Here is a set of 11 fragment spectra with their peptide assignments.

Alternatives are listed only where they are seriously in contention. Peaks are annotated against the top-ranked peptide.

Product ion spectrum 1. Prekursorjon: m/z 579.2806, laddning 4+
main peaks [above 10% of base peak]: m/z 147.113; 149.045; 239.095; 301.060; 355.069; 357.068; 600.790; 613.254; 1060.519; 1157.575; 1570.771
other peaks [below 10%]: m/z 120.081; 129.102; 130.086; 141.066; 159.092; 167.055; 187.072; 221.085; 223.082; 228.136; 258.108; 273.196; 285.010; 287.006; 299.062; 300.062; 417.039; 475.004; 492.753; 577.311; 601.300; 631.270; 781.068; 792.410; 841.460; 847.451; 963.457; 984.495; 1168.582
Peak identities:
mz,ion
147.113,y1
847.451,y7
984.495,y8
492.753,y8++
600.790,y10++
1570.771,y14
631.270,b6
601.300,b12++
129.102,y1-H2O
130.086,y1-NH3
613.254,b6-H2O
What it could be:
* DKDGNTLGEAISEHLEDETIK (prob. 0.90)
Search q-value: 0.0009; Measured neutral mass: 2313.093 Da

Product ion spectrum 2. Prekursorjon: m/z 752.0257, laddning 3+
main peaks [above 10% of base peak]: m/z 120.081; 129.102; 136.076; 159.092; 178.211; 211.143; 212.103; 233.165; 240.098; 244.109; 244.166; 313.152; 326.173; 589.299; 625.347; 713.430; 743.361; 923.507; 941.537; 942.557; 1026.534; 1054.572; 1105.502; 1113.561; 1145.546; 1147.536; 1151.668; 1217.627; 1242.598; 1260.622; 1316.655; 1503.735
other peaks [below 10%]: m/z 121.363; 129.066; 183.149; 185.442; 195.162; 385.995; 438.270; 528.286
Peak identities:
mz,ion
528.286,y4
625.347,y5
923.507,y8
1217.627,y10
240.098,b2
129.102,y1-H2O
212.103,a2
313.152,PTN internal
589.299,PTNLY internal
120.081,Imm-F
136.076,Imm-Y
What it could be:
* (-17.03)-QQEQDPTNLYMANLPPHFK (prob. 0.90)
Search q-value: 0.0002; Measured neutral mass: 2253.055 Da

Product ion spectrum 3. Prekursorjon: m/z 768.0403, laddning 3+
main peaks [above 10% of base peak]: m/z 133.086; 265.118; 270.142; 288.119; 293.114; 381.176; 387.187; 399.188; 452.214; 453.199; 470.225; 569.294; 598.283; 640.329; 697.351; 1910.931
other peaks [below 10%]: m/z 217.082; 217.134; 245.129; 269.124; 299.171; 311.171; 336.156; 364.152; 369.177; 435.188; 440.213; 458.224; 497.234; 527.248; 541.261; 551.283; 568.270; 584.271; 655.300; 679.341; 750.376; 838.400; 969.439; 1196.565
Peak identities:
mz,ion
838.400,y6
969.439,y7
1196.565,y9
1910.931,y15
293.114,b2
265.118,a2
What it could be:
* EYVPFLDELNLMEENYKR (prob. 0.90)
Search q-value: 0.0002; Measured neutral mass: 2301.099 Da

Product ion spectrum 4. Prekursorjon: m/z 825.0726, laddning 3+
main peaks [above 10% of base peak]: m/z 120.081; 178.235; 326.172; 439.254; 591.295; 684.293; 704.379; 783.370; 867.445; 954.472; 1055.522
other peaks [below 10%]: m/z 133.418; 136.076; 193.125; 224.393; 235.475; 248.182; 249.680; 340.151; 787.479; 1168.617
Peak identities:
mz,ion
591.295,y5
704.379,y6
867.445,y7
954.472,y8
1055.522,y9
1168.617,y10
340.151,b3
783.370,b7-H2O
120.081,Imm-F
136.076,Imm-Y
What it could be:
* (-17.03)-QVEFNTVAASFGAITSYLPTMSR (prob. 0.90)
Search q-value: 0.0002; Measured neutral mass: 2472.196 Da

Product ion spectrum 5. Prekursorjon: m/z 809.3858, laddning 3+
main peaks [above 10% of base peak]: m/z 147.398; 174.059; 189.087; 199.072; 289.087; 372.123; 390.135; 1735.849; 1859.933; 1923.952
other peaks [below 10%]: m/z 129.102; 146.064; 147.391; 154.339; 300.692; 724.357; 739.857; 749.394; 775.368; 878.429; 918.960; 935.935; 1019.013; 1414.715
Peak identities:
mz,ion
749.394,y6
878.429,y7
739.857,y13++
1735.849,y16
918.960,y17++
1923.952,y18
1019.013,y19++
174.059,b1
289.087,b2
390.135,b3
129.102,y1-H2O
1414.715,y13-CH4SO
1859.933,y18-CH4SO
372.123,b3-H2O
146.064,a1
189.087,ST internal
What it could be:
* (+42.01)-MDTLSTGSLSGAQKEELM(+15.99)DQVK (prob. 0.90)
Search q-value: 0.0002; Measured neutral mass: 2425.136 Da

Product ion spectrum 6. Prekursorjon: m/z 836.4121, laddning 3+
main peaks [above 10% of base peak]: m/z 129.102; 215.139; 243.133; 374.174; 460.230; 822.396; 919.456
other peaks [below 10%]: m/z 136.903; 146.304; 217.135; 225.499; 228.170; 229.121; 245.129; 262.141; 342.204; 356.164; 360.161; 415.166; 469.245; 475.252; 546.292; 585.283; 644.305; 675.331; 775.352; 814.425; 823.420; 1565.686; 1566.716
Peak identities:
mz,ion
262.141,y2
475.252,y5
546.292,y6
675.331,y7
822.396,y8
919.456,y9
460.230,y9++
1565.686,y15
243.133,b2
374.174,b3
814.425,b7
129.102,y1-H2O
229.121,y5-H2O++
356.164,b3-H2O
469.245,b4-H2O
215.139,a2
217.135,LM-CO internal
228.170,VK internal
245.129,LM internal
342.204,LDL internal
360.161,MLD internal
415.166,PMAD internal
What it could be:
* ELMLDLVKPMADTMPFEAGGVDK (prob. 0.90)
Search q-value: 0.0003; Measured neutral mass: 2506.214 Da

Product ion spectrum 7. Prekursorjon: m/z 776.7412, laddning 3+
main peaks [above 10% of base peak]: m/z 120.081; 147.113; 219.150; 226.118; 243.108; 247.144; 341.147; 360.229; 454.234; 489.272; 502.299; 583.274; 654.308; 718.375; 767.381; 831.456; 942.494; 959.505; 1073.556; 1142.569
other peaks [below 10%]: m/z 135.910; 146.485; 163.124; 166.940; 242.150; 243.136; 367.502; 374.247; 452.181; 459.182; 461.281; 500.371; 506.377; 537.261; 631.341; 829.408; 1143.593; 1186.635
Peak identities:
mz,ion
147.113,y1
502.299,y4
631.341,y5
718.375,y6
831.456,y7
959.505,y8
1073.556,y9
1186.635,y10
247.144,b2
360.229,b3
489.272,b4
829.408,b7
942.494,b8
1142.569,b10
243.136,y4-NH3++
219.150,a2
226.118,PQ internal
242.150,QL internal
243.108,NQ internal
341.147,PQD internal
459.182,SEQN internal
583.274,PQDIE internal
654.308,PQDIEA internal
120.081,Imm-F
What it could be:
* FVLEPQDIEALNQLSEQNIK (prob. 0.99)
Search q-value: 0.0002; Measured neutral mass: 2327.202 Da

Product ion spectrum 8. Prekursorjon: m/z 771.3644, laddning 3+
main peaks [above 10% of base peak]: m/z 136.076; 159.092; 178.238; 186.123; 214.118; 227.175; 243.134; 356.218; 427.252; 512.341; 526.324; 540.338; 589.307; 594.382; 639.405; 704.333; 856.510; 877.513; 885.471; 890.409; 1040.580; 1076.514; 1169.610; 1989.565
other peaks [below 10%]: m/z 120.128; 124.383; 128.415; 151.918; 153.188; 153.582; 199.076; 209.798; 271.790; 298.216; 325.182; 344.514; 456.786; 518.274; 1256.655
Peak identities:
mz,ion
518.274,y5
589.307,y6
704.333,y7
890.409,y8
1076.514,y10
214.118,b2
186.123,a2
136.076,Imm-Y
159.092,Imm-W
What it could be:
* NVLASSDYEGTVSVWDAGTGQR (prob. 0.90)
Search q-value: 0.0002; Measured neutral mass: 2311.071 Da

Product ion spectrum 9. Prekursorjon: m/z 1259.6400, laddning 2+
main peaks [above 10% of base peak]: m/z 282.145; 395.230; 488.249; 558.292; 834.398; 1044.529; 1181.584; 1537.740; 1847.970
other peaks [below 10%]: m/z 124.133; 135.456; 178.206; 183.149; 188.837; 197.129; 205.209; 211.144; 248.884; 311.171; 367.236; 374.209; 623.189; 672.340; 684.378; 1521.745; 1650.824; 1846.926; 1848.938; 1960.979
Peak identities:
mz,ion
834.398,y8
1044.529,y10
1181.584,y11
1537.740,y14
1650.824,y15
1846.926,y17
1960.979,y18
282.145,b3
395.230,b4
558.292,b5
672.340,b6
367.236,a4
183.149,PI-CO internal
197.129,PV internal
211.144,PI internal
311.171,NPV internal
374.209,PIY internal
488.249,PIYN internal
What it could be:
* (+42.01)-AAPIYNPVIPC(+57.02)VHPIPGGMYPGR (prob. 0.90)
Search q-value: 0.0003; Measured neutral mass: 2517.265 Da

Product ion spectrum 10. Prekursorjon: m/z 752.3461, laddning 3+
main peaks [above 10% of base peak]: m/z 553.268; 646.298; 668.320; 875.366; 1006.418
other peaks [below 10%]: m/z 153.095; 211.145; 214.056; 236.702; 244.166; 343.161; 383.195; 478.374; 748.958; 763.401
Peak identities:
mz,ion
646.298,y5
875.366,y7
1006.418,y8
553.268,b5
763.401,b7
211.145,PL internal
343.161,LDN internal
What it could be:
* (-17.03)-QVLDNPLVQQMMNDPENMR (prob. 0.90)
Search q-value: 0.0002; Measured neutral mass: 2254.016 Da

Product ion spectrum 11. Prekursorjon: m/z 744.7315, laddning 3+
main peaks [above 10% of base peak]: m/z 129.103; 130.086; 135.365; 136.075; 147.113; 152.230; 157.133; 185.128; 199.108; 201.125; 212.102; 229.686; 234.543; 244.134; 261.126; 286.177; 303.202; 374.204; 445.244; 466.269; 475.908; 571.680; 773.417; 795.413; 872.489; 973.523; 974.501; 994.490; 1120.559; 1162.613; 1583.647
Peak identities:
mz,ion
147.113,y1
303.202,y3
773.417,y7
872.489,y8
973.523,y9
1120.559,y10
185.128,b2
286.177,b3
129.103,y1-H2O
130.086,y1-NH3
795.413,b8-H2O
157.133,a2
199.108,TP internal
201.125,SL internal
261.126,IM(+15.99) internal
What it could be:
* ALTPETSLVSIM(+15.99)TVNNEIGVK (prob. 0.90)
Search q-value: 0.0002; Measured neutral mass: 2231.173 Da

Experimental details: Organisms in this study: Spodoptera frugiperda and Trichoplusia ni. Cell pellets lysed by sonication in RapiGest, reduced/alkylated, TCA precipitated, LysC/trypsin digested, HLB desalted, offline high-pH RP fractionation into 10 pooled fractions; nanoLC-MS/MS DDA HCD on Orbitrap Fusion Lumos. Digestion enzyme: trypsin. Fragment m/z values are singly charged equivalents where a charge could be assigned, and as recorded otherwise.